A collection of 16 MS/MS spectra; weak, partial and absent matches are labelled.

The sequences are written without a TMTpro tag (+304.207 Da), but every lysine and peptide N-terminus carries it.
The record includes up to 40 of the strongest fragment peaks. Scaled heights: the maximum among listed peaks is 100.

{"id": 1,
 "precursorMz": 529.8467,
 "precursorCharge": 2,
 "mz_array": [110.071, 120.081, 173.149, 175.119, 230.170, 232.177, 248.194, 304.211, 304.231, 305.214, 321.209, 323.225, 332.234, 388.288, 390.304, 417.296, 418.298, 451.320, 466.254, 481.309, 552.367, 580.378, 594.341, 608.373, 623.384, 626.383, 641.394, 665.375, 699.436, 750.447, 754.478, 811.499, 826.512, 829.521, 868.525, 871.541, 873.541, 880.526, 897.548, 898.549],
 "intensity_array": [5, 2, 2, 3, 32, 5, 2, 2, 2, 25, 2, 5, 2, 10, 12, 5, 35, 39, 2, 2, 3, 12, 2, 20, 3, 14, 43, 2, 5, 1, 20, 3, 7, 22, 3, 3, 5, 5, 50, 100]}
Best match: no peptide assigned
Precursor neutral mass: 1057.679 Da

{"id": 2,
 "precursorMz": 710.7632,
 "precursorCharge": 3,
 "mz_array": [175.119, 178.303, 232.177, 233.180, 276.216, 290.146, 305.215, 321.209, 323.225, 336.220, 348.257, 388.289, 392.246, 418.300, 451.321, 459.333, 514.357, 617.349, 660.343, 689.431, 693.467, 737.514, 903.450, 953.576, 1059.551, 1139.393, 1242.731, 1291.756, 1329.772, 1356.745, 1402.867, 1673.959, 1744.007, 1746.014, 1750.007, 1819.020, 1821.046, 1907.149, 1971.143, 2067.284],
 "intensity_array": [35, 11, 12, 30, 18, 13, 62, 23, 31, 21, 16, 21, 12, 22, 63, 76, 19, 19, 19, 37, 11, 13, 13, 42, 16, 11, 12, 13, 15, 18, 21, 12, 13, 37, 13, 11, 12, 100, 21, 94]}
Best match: unidentified
Precursor neutral mass: 2129.268 Da

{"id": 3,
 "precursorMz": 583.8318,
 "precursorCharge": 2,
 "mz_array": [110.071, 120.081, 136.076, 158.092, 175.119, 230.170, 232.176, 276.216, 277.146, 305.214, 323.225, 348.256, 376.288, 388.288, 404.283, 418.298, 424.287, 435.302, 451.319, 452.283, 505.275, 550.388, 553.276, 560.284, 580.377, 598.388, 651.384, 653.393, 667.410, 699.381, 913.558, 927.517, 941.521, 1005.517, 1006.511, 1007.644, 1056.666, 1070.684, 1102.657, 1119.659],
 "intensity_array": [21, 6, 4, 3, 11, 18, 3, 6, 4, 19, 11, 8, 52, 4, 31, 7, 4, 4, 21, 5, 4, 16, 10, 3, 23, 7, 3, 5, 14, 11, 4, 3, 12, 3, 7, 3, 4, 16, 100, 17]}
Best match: no peptide assigned
Precursor neutral mass: 1165.649 Da

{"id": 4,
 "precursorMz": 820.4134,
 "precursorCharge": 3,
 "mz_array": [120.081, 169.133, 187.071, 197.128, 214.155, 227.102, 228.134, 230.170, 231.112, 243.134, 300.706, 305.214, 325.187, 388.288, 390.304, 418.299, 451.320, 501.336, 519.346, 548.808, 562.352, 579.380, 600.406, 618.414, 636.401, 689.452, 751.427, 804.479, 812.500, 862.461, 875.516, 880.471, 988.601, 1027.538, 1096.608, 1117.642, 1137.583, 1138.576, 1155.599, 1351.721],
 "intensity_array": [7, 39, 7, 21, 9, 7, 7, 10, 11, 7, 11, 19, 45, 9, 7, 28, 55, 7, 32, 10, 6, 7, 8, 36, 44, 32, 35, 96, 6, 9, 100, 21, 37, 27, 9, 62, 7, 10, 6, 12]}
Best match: unidentified
Precursor neutral mass: 2458.218 Da

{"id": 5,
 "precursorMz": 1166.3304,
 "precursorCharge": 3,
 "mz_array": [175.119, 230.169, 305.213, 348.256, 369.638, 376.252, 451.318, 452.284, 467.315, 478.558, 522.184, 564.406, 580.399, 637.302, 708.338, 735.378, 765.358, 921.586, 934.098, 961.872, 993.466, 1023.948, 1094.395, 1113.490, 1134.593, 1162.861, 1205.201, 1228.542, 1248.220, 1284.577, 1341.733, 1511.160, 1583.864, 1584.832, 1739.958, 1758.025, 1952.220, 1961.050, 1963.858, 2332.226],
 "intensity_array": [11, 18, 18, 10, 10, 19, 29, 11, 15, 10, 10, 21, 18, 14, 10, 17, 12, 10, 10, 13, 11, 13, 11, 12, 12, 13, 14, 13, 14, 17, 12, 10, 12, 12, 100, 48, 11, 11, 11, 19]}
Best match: unidentified
Precursor neutral mass: 3495.969 Da

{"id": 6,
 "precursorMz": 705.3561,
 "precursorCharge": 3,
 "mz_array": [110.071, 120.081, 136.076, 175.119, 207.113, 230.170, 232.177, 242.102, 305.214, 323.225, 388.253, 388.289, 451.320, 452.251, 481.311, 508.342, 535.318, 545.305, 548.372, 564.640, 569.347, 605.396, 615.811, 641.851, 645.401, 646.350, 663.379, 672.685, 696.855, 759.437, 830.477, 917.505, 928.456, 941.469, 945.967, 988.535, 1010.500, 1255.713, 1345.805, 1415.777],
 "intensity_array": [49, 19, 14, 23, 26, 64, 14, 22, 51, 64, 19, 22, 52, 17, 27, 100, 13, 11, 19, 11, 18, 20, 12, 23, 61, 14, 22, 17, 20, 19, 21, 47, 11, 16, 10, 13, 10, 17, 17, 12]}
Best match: no reliable match
Precursor neutral mass: 2113.046 Da

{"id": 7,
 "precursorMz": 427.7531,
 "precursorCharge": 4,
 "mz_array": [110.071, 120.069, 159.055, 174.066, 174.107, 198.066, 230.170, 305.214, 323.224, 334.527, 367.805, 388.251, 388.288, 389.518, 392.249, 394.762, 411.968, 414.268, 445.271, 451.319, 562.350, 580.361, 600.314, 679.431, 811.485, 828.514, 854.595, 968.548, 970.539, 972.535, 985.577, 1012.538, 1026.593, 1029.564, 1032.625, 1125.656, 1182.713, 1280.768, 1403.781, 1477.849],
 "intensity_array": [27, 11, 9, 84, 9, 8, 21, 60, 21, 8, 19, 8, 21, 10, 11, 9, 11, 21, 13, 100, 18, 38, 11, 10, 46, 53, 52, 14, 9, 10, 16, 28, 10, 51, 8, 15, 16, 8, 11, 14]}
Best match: no reliable match
Precursor neutral mass: 1706.983 Da

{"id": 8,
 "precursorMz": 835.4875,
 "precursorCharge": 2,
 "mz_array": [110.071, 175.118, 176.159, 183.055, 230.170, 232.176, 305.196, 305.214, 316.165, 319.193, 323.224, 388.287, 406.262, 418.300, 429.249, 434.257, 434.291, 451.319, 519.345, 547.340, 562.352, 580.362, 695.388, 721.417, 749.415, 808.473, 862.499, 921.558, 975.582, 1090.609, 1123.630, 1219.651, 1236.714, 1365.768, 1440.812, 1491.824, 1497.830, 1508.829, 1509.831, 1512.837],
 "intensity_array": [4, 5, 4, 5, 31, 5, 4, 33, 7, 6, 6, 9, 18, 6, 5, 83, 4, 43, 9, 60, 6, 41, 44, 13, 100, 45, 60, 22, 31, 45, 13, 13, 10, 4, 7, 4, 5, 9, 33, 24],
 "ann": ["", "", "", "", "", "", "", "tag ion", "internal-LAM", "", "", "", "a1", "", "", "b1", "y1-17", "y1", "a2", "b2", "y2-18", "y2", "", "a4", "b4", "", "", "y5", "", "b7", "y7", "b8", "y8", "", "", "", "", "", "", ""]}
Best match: ELAMDLIEK
Match probability: 0.50
Runners-up: ELAMLDIEK (0.15)
The peaks leave doubt about the order of one residue pair.
Precursor neutral mass: 1668.960 Da

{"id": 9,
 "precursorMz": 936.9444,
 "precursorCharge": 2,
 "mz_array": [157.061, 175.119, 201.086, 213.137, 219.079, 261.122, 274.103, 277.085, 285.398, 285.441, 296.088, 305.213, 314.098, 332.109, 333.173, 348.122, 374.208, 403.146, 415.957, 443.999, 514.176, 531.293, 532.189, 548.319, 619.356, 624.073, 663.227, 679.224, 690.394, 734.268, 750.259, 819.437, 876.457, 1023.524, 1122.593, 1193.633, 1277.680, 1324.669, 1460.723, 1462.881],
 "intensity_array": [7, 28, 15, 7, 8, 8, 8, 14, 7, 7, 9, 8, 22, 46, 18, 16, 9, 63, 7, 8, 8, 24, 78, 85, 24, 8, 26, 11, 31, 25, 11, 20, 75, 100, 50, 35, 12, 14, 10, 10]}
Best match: none found
Precursor neutral mass: 1871.874 Da

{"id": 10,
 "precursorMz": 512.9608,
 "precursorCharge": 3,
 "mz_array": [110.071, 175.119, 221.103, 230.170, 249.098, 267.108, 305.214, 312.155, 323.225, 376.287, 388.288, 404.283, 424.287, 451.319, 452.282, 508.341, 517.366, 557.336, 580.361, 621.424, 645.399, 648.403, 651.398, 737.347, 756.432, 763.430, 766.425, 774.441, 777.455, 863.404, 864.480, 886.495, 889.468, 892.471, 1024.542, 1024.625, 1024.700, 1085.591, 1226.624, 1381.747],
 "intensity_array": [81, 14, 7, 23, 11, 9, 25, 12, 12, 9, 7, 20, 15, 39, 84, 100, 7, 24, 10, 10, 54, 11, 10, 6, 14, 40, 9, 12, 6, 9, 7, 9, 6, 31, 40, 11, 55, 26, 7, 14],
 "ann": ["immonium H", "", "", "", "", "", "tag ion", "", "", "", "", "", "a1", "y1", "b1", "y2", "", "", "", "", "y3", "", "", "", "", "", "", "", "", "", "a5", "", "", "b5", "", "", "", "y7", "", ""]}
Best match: FLPDDHGK
Match probability: 0.85
Modifications: only the fixed ones; Formula: C58[13C]14H111N13[15N]4O19; Calculated mass: 1535.8593 Da; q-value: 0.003; Protein's organism: Mus musculus; Precursor neutral mass: 1535.861 Da; Order not shown by the fragments: L2-D5

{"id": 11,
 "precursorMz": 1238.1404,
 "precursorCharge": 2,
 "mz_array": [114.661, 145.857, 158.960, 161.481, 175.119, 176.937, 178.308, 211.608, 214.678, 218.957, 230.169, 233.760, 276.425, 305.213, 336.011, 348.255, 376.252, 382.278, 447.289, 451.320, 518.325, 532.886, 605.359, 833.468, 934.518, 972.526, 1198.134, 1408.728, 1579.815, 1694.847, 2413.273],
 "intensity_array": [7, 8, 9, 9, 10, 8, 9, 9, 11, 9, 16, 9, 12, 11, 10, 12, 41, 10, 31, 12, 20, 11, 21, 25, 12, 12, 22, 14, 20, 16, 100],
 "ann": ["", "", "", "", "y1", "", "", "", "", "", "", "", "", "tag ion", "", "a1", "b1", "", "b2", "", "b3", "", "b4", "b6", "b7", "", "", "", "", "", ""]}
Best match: AAASLDTATFSTTEM[Oxidation]ALALNR
Match probability: 0.90
Modifications: oxidation on M15; Formula: C99[13C]7H176N26[15N]2O37S; Calculated mass: 2474.2647 Da; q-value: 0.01; Protein's organism: Mus musculus; Precursor neutral mass: 2474.266 Da; Order not shown by the fragments: L5-D6, A8-N20

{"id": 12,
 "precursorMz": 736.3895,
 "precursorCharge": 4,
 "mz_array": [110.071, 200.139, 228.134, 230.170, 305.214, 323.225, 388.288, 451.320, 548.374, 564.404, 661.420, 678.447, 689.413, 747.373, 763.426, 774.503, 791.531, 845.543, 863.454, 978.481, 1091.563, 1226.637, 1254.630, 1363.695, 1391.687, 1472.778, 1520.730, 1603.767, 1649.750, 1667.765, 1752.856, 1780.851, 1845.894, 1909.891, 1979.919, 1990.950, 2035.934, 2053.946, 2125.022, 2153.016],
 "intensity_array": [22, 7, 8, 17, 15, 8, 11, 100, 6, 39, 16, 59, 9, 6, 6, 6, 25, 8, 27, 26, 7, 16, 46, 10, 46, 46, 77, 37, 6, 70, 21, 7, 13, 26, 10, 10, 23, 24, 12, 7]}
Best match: no reliable match
Precursor neutral mass: 2941.529 Da

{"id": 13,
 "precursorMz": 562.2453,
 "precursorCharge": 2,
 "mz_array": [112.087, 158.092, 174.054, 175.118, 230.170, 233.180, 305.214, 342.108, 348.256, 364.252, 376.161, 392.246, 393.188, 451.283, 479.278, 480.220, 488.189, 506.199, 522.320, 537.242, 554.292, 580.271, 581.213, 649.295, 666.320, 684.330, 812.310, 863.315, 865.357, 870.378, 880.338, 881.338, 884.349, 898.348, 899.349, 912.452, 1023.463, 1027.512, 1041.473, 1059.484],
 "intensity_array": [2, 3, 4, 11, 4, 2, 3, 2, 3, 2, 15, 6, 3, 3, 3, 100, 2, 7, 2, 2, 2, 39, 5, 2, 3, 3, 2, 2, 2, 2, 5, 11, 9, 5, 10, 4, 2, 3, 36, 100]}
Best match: unassigned
Precursor neutral mass: 1122.476 Da

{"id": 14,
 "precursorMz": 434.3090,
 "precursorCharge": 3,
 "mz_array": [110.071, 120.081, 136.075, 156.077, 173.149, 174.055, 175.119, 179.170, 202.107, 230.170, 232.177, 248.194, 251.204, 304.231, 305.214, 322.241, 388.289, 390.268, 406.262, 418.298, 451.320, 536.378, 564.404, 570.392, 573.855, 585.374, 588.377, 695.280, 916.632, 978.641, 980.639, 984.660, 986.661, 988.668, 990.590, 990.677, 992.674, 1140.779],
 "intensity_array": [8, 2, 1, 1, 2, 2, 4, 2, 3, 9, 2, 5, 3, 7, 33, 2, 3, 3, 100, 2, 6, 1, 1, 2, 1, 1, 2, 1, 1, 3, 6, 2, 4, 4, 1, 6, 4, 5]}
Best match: no confident match
Precursor neutral mass: 1299.905 Da

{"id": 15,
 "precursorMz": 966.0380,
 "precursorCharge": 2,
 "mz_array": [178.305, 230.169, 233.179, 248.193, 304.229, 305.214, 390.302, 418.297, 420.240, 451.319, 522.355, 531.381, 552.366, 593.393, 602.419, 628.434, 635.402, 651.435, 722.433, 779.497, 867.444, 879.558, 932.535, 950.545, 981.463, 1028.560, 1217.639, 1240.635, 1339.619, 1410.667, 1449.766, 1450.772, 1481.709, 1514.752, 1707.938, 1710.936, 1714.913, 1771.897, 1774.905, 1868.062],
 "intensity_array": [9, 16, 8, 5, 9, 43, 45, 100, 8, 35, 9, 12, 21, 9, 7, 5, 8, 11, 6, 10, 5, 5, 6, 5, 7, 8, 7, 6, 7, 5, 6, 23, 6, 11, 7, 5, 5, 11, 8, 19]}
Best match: no reliable match
Precursor neutral mass: 1930.061 Da

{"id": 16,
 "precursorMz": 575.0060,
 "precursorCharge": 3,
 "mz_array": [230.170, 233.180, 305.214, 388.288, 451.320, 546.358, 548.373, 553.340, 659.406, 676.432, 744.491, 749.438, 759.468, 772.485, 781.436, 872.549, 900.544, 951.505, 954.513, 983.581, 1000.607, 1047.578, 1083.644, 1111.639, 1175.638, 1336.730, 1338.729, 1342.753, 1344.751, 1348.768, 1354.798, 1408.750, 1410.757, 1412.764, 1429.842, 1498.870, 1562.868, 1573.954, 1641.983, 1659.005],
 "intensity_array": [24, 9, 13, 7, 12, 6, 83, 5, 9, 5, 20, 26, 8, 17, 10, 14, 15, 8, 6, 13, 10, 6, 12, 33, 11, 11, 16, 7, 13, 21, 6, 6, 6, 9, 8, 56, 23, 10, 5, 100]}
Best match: none found
Precursor neutral mass: 1721.996 Da

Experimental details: The analysed material came from Mus musculus. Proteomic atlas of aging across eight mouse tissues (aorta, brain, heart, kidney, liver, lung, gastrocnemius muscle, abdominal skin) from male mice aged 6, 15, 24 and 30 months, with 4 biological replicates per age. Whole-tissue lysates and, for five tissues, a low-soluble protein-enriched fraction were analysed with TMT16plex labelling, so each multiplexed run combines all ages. Proteolysis was carried out with trypsin. Recorded on Orbitrap Fusion Lumos.